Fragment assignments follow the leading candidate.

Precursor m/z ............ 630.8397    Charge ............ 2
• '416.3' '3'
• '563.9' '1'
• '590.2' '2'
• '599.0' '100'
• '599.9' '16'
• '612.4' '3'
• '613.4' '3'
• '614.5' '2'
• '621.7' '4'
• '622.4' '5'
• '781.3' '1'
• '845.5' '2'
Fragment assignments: 416.3 y3
Match: LRELM[Oxidation]GELQR
Posterior probability: 0.60
Next best: something unlisted [0.40]

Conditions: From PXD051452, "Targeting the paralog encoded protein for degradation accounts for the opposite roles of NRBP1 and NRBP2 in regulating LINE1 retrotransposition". The material is from Homo sapiens. Sample conditions: strain: MCF-7; material: cells; extract: immunoprecipitate, in-gel trypsin digest. Digest: trypsin. Fragment m/z values are accurate only to about 0.5.